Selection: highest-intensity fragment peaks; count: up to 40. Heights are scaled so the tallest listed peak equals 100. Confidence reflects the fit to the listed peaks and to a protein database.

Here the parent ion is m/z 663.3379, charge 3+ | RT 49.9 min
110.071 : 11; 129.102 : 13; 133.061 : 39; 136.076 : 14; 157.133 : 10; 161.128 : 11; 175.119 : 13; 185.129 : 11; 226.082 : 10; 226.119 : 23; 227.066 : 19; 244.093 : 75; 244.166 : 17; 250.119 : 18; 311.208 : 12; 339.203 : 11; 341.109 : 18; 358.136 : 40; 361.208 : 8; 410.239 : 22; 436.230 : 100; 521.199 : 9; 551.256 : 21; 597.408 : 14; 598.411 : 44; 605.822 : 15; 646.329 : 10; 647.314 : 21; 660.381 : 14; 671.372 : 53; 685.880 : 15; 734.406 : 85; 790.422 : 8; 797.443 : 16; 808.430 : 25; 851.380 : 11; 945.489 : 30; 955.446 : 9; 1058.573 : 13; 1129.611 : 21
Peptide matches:
1) DQNYPGAIAIHHPNVAE[Methyl]K (prob. 85%)
Mods: methylation on E17
Matched intensity: 58%
Species: Achromobacter lyticus
Stretches of unproven order: D1-Q2, G6-I8, P13-V15, A16-K18
Peak labels: y14(2+) = 734.406; b2 = 244.093; y6 = 671.372; b3 = 358.136; y8 = 945.489; y7 = 808.430; internal-PGA = 226.119; internal-PGAIA = 410.239; y10 = 1129.611; b2-NH3 = 227.066; b3-NH3 = 341.109; y13(2+) = 685.880; Imm-Y = 136.076; y9 = 1058.573; y1-H2O = 129.102; internal-PGAI = 339.203; internal-AI = 185.129; Imm-H = 110.071; internal-AI-CO = 157.133; b2-H2O = 226.082; b4 = 521.199; y3 = 361.208; y7-H2O = 790.422

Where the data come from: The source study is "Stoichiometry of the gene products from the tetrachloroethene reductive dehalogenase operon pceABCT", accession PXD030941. The sample comes from Dehalobacter restrictus. Cleaved with trypsin. Fragmentation was carried out by HCD, with Orbitrap Exploris 480 as the instrument.